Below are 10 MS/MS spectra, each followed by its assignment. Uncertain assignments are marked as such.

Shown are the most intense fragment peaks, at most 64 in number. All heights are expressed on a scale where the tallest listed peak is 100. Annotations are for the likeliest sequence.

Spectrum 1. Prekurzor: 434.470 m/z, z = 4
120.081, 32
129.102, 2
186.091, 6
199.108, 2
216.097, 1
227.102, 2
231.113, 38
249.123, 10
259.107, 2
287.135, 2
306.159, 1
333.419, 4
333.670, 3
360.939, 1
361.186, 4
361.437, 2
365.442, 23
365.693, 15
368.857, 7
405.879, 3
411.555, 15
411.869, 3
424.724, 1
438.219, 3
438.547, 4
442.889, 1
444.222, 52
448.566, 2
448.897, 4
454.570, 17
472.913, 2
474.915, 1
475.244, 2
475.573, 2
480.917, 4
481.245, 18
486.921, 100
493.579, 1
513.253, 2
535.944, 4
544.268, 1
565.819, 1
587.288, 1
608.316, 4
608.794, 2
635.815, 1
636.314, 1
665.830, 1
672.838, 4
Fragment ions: {"424.724": "y6^2", "411.555": "y9^3", "454.570": "y10^3", "486.921": "y11^3", "365.442": "y11^4", "535.944": "y12^3", "129.102": "y1-H2O", "608.316": "y9-NH3^2", "672.838": "y10-NH3^2", "259.107": "b2-H2O", "249.123": "a2", "199.108": "internal PE-CO", "227.102": "internal PE", "120.081": "imm. F", "365.693": "y11^4 M+1"}
Call: EFPEVREREEMRK
Estimated confidence: less likely, 30%

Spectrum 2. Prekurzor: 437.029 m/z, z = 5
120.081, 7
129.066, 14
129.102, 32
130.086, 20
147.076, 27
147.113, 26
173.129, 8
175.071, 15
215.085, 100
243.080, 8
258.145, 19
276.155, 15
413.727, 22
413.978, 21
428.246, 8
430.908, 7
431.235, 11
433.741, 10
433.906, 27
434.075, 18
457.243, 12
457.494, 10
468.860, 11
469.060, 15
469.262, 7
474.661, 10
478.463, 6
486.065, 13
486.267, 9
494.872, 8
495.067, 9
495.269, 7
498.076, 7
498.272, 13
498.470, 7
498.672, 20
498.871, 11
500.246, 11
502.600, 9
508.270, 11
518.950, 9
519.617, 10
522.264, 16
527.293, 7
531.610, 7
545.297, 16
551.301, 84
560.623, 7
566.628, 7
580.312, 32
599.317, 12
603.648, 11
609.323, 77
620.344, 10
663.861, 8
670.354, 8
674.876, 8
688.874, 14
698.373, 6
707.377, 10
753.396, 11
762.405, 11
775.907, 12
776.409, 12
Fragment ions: -
Call: none found

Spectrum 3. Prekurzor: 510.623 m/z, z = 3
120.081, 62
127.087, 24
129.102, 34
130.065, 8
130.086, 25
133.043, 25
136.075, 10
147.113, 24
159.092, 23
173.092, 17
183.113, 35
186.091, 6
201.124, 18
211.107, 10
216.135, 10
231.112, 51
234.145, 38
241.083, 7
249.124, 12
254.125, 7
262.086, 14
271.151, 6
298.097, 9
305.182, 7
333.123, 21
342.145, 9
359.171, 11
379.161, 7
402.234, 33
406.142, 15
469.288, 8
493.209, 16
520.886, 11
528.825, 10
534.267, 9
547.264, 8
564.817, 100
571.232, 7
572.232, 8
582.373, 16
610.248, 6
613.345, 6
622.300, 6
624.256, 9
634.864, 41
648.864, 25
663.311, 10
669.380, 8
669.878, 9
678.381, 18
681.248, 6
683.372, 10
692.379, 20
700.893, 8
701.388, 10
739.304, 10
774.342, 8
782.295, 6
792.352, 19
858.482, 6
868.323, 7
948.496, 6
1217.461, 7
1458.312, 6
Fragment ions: {"147.113": "y1", "234.145": "y2", "305.182": "y3", "402.234": "y4", "948.496": "y8", "271.151": "b3", "469.288": "b5", "582.373": "b6", "564.817": "b10^2", "613.345": "b11^2", "648.864": "b12^2", "692.379": "b13^2", "129.102": "y1-H2O", "130.086": "y1-NH3", "216.135": "y2-H2O", "254.125": "b3-NH3", "683.372": "b13-H2O^2", "547.264": "internal FQRD", "120.081": "imm. F"}
Call: GGRVVIFQRDPASK
Estimated confidence: almost certain, 98%

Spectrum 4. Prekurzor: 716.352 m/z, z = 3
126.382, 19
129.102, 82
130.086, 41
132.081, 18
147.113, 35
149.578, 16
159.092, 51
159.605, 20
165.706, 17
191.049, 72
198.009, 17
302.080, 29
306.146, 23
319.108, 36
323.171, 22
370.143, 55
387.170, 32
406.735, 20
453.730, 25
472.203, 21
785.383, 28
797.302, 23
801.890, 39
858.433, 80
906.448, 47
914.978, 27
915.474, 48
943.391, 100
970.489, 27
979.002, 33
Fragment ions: -
Call: no reliable match

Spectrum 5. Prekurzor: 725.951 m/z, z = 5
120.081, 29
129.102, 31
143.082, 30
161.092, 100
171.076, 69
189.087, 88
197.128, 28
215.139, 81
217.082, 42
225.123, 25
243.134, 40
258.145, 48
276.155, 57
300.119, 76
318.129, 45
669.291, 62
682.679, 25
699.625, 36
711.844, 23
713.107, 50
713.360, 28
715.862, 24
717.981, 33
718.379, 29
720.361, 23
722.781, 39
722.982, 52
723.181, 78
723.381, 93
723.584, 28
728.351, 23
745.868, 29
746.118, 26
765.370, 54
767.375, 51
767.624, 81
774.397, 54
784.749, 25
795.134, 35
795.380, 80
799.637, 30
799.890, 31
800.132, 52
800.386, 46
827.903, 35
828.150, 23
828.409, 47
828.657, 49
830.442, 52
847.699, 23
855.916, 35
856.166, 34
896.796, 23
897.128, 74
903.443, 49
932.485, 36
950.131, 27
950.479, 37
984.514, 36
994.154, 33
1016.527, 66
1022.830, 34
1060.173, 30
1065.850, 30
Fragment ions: {"276.155": "y2", "774.397": "y7", "903.443": "y8", "1016.527": "y9", "984.514": "y18^2", "896.796": "y25^3", "950.131": "y26^3", "1022.830": "y28^3", "1065.850": "y29^3", "189.087": "b2", "318.129": "b3", "129.102": "y1-H2O", "258.145": "y2-H2O", "932.485": "y17-NH3^2", "171.076": "b2-H2O", "300.119": "b3-H2O", "161.092": "a2"}
Call: TSELESMC[Carbamidomethyl]AEHAAQLSSLRTAHAQLEAQLADEK
Estimated confidence: highly likely, 90%

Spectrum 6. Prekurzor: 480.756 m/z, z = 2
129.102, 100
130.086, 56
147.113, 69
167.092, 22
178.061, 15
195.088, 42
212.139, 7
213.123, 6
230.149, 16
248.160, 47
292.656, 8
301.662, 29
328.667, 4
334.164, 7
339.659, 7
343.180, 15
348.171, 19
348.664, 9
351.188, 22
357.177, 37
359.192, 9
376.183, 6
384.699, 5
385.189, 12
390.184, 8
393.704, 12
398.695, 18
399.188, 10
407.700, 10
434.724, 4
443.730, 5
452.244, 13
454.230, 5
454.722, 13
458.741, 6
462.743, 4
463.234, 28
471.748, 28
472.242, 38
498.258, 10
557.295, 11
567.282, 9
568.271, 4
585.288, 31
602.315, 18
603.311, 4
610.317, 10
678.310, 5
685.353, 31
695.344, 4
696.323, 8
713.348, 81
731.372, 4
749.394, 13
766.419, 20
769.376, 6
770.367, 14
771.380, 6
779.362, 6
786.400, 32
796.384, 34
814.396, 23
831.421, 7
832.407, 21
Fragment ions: {"147.113": "y1", "248.160": "y2", "610.317": "y5", "766.419": "y6", "452.244": "y7^2", "195.088": "b2", "351.188": "b3", "498.258": "b4", "585.288": "b5", "713.348": "b6", "357.177": "b6^2", "814.396": "b7", "407.700": "b7^2", "129.102": "y1-H2O", "130.086": "y1-NH3", "230.149": "y2-H2O", "359.192": "y3-NH3", "749.394": "y6-NH3", "443.730": "y7-NH3^2", "334.164": "b3-NH3", "567.282": "b5-H2O", "696.323": "b6-NH3", "348.171": "b6-H2O^2", "348.664": "b6-NH3^2", "796.384": "b7-H2O", "398.695": "b7-H2O^2", "399.188": "b7-NH3^2", "167.092": "a2", "557.295": "a5", "685.353": "a6", "786.400": "a7", "471.748": "p-H2O^2", "472.242": "p-NH3^2"}
Call: GHRFSQTK
Estimated confidence: highly likely, 95%

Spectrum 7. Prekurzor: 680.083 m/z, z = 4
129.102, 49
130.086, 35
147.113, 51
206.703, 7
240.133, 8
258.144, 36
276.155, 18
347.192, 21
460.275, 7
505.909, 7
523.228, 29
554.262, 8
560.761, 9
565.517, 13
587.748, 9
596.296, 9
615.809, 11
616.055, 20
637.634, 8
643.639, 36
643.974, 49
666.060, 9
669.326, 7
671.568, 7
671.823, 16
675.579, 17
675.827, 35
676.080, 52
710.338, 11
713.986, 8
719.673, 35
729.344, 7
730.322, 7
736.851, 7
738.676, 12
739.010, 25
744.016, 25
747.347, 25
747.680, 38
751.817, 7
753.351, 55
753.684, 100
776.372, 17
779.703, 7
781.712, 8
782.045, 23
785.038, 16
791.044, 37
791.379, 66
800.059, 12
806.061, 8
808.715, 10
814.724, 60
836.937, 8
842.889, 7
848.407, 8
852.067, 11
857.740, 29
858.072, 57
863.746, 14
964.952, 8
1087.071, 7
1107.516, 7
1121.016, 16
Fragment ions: {"147.113": "y1", "276.155": "y2", "347.192": "y3", "460.275": "y4", "836.937": "y14^2", "615.809": "y20^4", "863.746": "y21^3", "523.228": "b8^2", "587.748": "b9^2", "964.952": "b15^2", "643.639": "b15^3", "719.673": "b17^3", "753.351": "b18^3", "791.044": "b19^3", "814.724": "b20^3", "857.740": "b21^3", "129.102": "y1-H2O", "130.086": "y1-NH3", "258.144": "y2-H2O", "1121.016": "b18-NH3^2", "675.579": "p-H2O^4", "675.827": "p-NH3^4", "616.055": "y20^4 M+1", "643.974": "b15^3 M+1", "676.080": "p-NH3^4 M+1", "753.684": "b18^3 M+1", "791.379": "b19^3 M+1", "858.072": "b21^3 M+1"}
Call: QEARREC[Carbamidomethyl]DEALRWLDNNTLAEK
Estimated confidence: highly likely, 90%

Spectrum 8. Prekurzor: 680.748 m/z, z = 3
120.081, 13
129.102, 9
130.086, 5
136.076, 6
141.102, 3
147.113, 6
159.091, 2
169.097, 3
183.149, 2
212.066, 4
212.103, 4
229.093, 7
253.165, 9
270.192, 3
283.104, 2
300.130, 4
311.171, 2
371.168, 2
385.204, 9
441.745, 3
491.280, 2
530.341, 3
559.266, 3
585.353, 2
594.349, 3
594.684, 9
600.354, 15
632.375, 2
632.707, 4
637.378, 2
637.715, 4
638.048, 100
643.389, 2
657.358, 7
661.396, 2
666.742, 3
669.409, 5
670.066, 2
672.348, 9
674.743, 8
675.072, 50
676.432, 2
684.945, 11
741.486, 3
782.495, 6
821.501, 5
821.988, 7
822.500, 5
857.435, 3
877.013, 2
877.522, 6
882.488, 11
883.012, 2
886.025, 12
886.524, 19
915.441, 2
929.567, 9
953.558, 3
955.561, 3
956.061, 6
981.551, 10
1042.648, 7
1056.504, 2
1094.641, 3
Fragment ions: {"147.113": "y1", "530.341": "y4", "684.945": "y11^2", "741.486": "y12^2", "821.501": "y13^2", "886.025": "y14^2", "270.192": "b2", "559.266": "b4", "672.348": "b5", "385.204": "b6^2", "882.488": "b7", "441.745": "b7^2", "981.551": "b8", "491.280": "b8^2", "1094.641": "b9", "129.102": "y1-H2O", "130.086": "y1-NH3", "669.409": "y5-NH3", "782.495": "y6-NH3", "929.567": "y7-NH3", "1042.648": "y8-NH3", "676.432": "y11-NH3^2", "877.013": "y14-H2O^2", "955.561": "y15-NH3^2", "253.165": "b2-NH3", "953.558": "a8", "674.743": "p-H2O^3", "675.072": "p-NH3^3", "120.081": "imm. F", "886.524": "y14^2 M+1", "956.061": "y15-NH3^2 M+1"}
Call: LREC[Carbamidomethyl]LPLVIFLRNRLK
Estimated confidence: almost certain, 99%

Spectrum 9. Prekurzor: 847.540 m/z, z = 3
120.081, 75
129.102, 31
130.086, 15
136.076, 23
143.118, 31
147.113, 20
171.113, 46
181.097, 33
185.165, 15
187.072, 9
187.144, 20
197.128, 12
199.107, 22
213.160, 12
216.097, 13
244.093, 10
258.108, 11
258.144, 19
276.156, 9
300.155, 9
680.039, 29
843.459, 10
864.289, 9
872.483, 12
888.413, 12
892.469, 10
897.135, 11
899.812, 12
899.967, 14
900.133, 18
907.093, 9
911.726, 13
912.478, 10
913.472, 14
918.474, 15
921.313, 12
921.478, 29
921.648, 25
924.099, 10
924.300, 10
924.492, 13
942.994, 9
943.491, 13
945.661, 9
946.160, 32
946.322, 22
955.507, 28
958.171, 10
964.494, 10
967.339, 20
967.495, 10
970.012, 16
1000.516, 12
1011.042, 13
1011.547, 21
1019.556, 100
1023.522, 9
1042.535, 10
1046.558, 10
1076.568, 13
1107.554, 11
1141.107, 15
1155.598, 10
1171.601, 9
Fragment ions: -
Call: none found

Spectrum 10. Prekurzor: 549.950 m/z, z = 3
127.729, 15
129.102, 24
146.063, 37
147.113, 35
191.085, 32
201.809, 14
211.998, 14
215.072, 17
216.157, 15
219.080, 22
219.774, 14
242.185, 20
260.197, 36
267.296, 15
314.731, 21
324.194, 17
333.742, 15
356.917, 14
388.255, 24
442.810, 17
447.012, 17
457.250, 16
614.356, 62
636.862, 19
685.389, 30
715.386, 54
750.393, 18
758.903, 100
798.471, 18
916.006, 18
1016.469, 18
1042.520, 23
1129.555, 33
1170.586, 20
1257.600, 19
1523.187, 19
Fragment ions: {"147.113": "y1", "260.197": "y2", "388.255": "y3", "614.356": "y10^2", "715.386": "y12^2", "758.903": "y13^2", "219.080": "b2", "129.102": "y1-H2O", "242.185": "y2-H2O", "750.393": "y13-NH3^2", "191.085": "a2"}
Call: MSSDLRNEDVLQLK
Estimated confidence: highly likely, 90%

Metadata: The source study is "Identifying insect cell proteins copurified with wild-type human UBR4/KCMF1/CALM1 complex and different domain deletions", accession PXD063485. Origin (species): Trichoplusia ni. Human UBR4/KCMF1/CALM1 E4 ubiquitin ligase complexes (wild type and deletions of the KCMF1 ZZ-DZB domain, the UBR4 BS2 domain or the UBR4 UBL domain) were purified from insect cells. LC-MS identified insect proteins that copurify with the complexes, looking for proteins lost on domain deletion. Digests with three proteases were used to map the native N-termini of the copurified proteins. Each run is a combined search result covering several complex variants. Recorded for this sample: strain: High Five cells; material: purified recombinant human UBR4/KCMF1/CALM1 complex with copurified insect proteins; extract: HisTrap affinity and size-exclusion purification. Proteolytic enzyme: trypsin. The instrument was Orbitrap Exploris 480, and the fragmentation method was HCD.